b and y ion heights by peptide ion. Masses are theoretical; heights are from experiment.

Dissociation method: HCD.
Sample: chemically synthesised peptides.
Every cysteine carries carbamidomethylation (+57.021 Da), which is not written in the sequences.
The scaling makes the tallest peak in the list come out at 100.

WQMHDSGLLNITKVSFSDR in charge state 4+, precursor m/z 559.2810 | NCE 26
175.119 10 y_1
292.126 1 b_4^2
306.143 1 y_5^2
315.145 8 b_2
349.639 5 b_5^2
377.178 8 y_3
389.544 2 y_10^3
393.155 4 b_6^2
419.725 7 y_7^2
421.666 3 b_7^2
427.238 10 y_11^3
470.248 31 y_8^2
478.208 6 b_8^2
524.246 13 y_4
526.790 26 y_9^2
534.750 6 b_9^2
583.245 6 b_4
583.812 100 y_10^2
591.772 8 b_10^2
596.979 11 y_16^3
611.278 43 y_5
640.354 50 y_11^2
640.660 31 y_17^3
683.346 24 y_18^3
687.335 1 b_18^3
696.896 8 y_12^2
698.838 4 b_12^2
710.347 34 y_6
725.407 21 y_13^2
768.923 18 y_14^2
826.436 11 y_15^2
838.442 12 y_7
842.325 10 b_7
894.966 3 y_16^2
939.489 9 y_8
955.409 23 b_8
1068.493 4 b_9
1182.536 2 b_10

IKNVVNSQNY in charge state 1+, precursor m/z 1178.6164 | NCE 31
182.081 7 y_1
242.186 55 b_2
296.124 12 y_2
356.229 58 b_3
455.298 89 b_4
511.215 12 y_4
554.366 100 b_5
625.258 10 y_5
668.409 46 b_6
724.326 14 y_6
755.441 22 b_7
823.394 7 y_7
883.500 35 b_8
997.543 32 b_9

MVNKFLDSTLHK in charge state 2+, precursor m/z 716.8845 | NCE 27
147.113 22 y_1
231.116 33 b_2
284.172 44 y_2
345.159 22 b_3
473.254 22 b_4
585.336 44 y_5
601.830 89 y_10^2
620.323 33 b_5
643.832 22 b_11^2
651.364 22 y_11^2
700.362 44 y_6
733.407 11 b_6
813.446 56 y_7
848.433 33 b_7
960.515 100 y_8
1088.610 22 y_9
1149.597 22 b_10
1202.653 22 y_10

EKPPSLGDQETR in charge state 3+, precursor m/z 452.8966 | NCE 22
175.119 6 y_1
267.138 19 y_4^2
270.145 1 b_5^2
276.167 30 y_2
324.651 19 y_5^2
326.687 3 b_6^2
353.162 34 y_6^2
355.198 2 b_3
405.209 55 y_3
409.704 20 y_7^2
412.711 2 b_8^2
453.220 36 y_8^2
476.740 2 b_9^2
501.746 6 y_9^2
533.268 52 y_4
539.282 13 b_5
541.262 10 b_10^2
550.273 100 y_10^2
614.320 4 y_11^2
648.295 35 y_5
652.366 12 b_6
705.316 94 y_6
709.388 4 b_7
818.400 4 y_7
824.415 6 b_8
905.432 2 y_8